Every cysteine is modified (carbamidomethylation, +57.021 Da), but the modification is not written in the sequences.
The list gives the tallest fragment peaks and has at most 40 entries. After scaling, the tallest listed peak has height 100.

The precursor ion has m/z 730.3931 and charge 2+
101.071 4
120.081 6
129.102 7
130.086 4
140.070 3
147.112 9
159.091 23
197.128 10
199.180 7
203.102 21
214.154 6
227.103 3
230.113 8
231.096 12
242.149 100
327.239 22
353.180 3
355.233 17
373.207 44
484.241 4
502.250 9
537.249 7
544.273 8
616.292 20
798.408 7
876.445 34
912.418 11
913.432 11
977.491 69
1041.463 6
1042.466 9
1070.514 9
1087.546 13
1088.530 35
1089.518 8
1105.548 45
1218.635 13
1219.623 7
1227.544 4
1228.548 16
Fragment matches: 147.112 [y1 +K] | 373.207 [y3 +PE] | 502.250 [y4 +E] | 616.292 [y5 +N] | 876.445 [y7 +FI] | 977.491 [y8 +T] | 1105.548 [y9 +Q] | 1218.635 [y10 +L] | 242.149 [b3 +AGL] | 355.233 [b4 +L] | 129.102 [y1-H2O] | 130.086 [y1-NH3] | 484.241 [y4-H2O] | 1087.546 [y9-H2O] | 1088.530 [y9-NH3] | 544.273 [y9-H2O++] | 101.071 [a2] | 214.154 [a3] | 327.239 [a4] | 227.103 [internal EP] | 230.113 [internal QT] | 120.081 [F immonium]
First choice: AGLLQTFINEPEK
Probability correct: 99%
Close rivals: nothing close
Mass error: -0.1 ppm
Matched intensity: 73%
Backbone bonds with an ion: 8 of 12
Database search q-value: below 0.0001
Species: Nezara viridula
Order not shown by the fragments: A1-L3, F7-I8, P11-E12

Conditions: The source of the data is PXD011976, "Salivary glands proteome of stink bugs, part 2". Sample organism: Nezara viridula. Experimental condition: material: salivary glands; sex and stage: mature female; extract: soluble protein extract, trypsin digest. Proteins were cut into peptides with trypsin. Instrument for these spectra: Q Exactive Plus.